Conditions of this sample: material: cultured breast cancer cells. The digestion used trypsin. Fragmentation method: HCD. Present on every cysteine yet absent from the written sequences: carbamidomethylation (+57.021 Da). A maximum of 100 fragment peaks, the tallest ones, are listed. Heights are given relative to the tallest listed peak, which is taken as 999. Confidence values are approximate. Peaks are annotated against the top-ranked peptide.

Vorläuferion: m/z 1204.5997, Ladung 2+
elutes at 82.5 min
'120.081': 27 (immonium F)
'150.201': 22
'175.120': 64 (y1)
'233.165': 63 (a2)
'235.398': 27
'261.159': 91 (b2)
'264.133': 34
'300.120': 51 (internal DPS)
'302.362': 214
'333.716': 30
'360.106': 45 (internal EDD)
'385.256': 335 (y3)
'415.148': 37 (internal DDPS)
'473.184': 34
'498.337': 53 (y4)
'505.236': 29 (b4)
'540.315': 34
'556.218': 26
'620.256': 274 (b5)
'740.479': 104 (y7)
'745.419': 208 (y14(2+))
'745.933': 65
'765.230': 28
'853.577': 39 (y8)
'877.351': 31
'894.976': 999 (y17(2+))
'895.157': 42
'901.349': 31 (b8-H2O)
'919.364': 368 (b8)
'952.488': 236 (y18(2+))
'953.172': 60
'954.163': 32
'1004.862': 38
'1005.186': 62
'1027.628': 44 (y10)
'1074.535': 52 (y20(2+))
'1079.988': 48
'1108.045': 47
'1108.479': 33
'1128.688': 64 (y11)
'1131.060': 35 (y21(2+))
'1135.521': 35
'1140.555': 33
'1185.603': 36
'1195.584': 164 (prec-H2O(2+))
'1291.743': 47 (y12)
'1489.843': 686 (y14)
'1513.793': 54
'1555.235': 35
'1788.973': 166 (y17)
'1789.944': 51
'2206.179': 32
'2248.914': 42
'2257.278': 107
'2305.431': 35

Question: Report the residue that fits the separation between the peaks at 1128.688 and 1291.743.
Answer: The peaks are 163.055 apart, matching tyrosine (Y) with residue mass 163.063.

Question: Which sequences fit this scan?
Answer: FLEDDPSDPTYTSSLGGKIPIR [very strong, 99%]

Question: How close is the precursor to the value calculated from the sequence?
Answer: Since the calculated m/z is 1204.6026, the error works out to -2.4 ppm.

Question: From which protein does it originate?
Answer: Ephrin type-B receptor 3 (EPHB3, P54753), residues 782 to 803.